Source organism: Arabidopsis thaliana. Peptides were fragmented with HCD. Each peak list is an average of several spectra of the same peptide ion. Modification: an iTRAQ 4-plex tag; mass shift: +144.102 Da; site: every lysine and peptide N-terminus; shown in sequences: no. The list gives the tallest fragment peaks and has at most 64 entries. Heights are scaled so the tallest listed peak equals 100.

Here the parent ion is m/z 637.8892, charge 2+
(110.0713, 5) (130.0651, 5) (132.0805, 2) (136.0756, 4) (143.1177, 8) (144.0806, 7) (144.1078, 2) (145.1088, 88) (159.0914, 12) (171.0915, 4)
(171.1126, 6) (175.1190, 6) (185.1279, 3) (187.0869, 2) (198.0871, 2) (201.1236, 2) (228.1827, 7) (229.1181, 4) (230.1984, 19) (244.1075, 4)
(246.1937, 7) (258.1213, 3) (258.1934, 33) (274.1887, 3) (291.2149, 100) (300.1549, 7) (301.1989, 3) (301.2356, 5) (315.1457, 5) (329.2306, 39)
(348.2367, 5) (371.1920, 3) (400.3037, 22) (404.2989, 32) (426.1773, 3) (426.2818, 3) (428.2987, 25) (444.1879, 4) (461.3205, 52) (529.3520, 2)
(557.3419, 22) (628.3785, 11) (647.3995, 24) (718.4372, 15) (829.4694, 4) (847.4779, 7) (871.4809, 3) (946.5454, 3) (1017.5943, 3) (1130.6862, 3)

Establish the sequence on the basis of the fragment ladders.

At charge 2+, a precursor m/z of 637.8892 gives a neutral mass of 1273.764 Da.

y series, read from the C-terminus, beginning at water plus a proton (19.018):
y1 291.2149: +272.1971 = K(+144.10)
y2 404.2989: +113.0840 = L/I
y3 461.3205: +57.0216 = G
y4 647.3995: +186.0790 = W
y5 718.4372: +71.0377 = A
y6 847.4779: +129.0407 = E
y7 946.5454: +99.0675 = V
y8 1017.5943: +71.0489 = A
What is left from the last y ion to MH+: 257.18 = L/I with the terminal +144.10

b series, read from the N-terminus, beginning at a proton (1.007):
b1 258.1934: +257.1861 = L/I with the terminal +144.10
b2 329.2306: +71.0372 = A
b3 428.2987: +99.0681 = V
b4 557.3419: +129.0432 = E
b5 628.3785: +71.0366 = A
b7 871.4809: +243.1024 = maybe D + Q, or E + N, or G + W; order not shown
From: last b ion; to: whole peptide (MH+ - H2O); difference: 385.28 = maybe K(+144.10) + L/I; order not shown

Peptide: LAVEAWGLK | calculated mass: 1273.764 Da. Caveat: nothing in these steps tells L from I.

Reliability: 99%
Fragment matches:
143.1177,internal AV-CO
145.1088,whole tag
159.0914,Imm-W
171.1126,internal AV
201.1236,internal VE-CO
229.1181,internal VE
230.1984,a1
244.1075,internal WG
258.1213,internal AW
258.1934,b1
274.1887,y1-NH3
291.2149,y1
300.1549,internal AVE
301.2356,a2
315.1457,internal AWG
329.2306,b2
371.1920,internal AVEA
400.3037,a3
404.2989,y2
428.2987,b3
444.1879,internal EAWG
461.3205,y3
529.3520,a4
557.3419,b4
628.3785,b5
647.3995,y4
718.4372,y5
829.4694,y6-H2O
847.4779,y6
871.4809,b7
946.5454,y7
1017.5943,y8